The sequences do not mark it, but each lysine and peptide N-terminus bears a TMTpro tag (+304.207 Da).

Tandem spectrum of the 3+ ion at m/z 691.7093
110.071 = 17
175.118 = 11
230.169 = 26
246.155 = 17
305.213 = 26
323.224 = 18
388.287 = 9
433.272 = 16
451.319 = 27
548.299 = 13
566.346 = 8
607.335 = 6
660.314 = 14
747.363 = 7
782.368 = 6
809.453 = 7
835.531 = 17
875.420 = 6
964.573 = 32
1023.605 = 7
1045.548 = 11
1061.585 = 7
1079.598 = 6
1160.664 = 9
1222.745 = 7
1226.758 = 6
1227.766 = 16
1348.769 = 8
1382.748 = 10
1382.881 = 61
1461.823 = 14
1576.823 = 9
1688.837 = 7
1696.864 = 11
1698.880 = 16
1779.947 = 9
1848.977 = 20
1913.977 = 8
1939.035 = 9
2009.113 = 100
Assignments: [(451.32, "y1"), (566.35, "y2"), (835.53, "y4"), (964.57, "y5"), (1079.60, "y6"), (433.27, "b1"), (548.30, "b2"), (782.37, "b4"), (1061.59, "y6-18"), (1160.66, "y7-18"), (1461.82, "y10-64"), (1045.55, "b7-64"), (607.34, "a3"), (305.21, "cleaved tag")]
Candidate sequences: {"QDSM[Oxidation]LVDELRDK": 0.99}
PTMs: oxidation on M4
Calculated mass: 2072.1069 Da
Error: -0.4 ppm
Explained intensity: 31%
Bond coverage: 8 of 11
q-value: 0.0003
Protein match: Eosinophil peroxidase (Epx, P49290)
Location: 533-544
Precursor neutral mass: 2072.106 Da
Stretches of unproven order: S3-M4, L5-V6, L9-R10

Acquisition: Sample species: Mus musculus. Experimental condition: strain: C57BL/6J; genotype: wild type; mixed in run: ages 6, 15, 24 and 30 months. The enzyme used for digestion was trypsin. The measurements were made on Orbitrap Fusion Lumos.